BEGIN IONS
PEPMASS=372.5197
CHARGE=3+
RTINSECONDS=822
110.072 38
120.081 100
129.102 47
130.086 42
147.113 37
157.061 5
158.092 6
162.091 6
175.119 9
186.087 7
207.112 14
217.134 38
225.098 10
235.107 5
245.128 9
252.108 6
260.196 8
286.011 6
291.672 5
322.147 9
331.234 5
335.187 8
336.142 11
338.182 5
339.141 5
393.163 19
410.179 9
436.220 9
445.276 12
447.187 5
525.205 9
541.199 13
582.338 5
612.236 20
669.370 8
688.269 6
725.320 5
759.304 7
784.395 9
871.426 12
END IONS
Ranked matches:
#1 PFSN(+0.98)SHNALK - near certain
Modifications: deamidation on N4; Formula: C49H74N14O16; Calculated monoisotopic mass: 1114.5407 Da; Error: -3.1 ppm; Protein's organism: Homo sapiens
Peak labels: {"immonium H": 110.072, "immonium F": 120.081, "y1-H2O": 129.102, "y1-NH3": 130.086, "y1": 147.113, "internal NA-CO": 158.092, "internal NA": 186.087, "internal FS-CO": 207.112, "a2": 217.134, "internal SH": 225.098, "internal FS": 235.107, "b2": 245.128, "internal HN": 252.108, "y2": 260.196, "y5^2": 291.672, "y3": 331.234, "y6^2": 335.187, "b6^2": 336.142, "internal SHN": 339.141, "b7^2": 393.163, "internal SHNA": 410.179, "y8^2": 436.220, "y4": 445.276, "b4": 447.187, "y5": 582.338, "y6": 669.370, "y7": 784.395, "y8": 871.426}

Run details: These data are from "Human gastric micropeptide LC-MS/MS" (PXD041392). organism=Homo sapiens. Experimental condition: extract: 3-10 kDa ultrafiltration fraction. Protease used: trypsin. The spectra come from Orbitrap Fusion Lumos, and fragmentation was by HCD.